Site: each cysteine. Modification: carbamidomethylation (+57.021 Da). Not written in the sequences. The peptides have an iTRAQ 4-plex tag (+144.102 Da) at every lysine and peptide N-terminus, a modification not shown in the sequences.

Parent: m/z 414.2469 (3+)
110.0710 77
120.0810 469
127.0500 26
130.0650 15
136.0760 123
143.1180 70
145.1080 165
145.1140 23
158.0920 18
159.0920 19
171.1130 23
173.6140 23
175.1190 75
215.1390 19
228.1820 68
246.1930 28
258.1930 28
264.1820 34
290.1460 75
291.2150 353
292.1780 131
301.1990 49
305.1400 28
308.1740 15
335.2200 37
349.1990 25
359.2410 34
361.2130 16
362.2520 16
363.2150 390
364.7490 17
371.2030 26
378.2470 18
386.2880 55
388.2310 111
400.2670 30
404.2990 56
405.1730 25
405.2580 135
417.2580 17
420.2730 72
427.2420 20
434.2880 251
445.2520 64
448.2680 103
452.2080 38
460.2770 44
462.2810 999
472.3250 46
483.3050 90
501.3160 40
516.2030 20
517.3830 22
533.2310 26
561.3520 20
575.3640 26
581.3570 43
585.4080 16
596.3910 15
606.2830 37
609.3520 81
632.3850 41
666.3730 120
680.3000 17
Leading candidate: FAVFGLGNK
Chance of being right: 0.99
Modified residues: only the fixed ones | Formula: C54[13C]6H93N13[15N]2O13 | Theoretical neutral mass: 1239.7219 Da | Mass error: -2.5 ppm | Bond coverage: 7 of 8 | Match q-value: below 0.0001 | Protein match: NADPH--cytochrome P450 reductase (Por, P37040) | Stretches of unproven order: L6-G7
What each peak is: {"120.08": "F immonium", "143.12": "int AV-CO", "145.11": "intact tag", "171.11": "int AV", "264.18": "a1", "291.22": "y1", "292.18": "b1", "335.22": "a2", "363.22": "b2", "388.23": "y2-NH3", "405.26": "y2", "434.29": "a3", "445.25": "y3-NH3", "462.28": "b3", "575.36": "y4", "581.36": "a4", "609.35": "b4", "632.39": "y5", "666.37": "b5"}

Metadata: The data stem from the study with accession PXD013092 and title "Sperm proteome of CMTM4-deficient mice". Sample organism: Mus musculus. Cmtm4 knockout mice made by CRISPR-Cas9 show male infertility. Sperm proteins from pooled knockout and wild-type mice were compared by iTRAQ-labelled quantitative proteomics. Conditions of this sample: material: sperm; itraq mix: Cmtm4 knockout and wild type. Digestion protease: trypsin. Acquisition instrument: Q Exactive.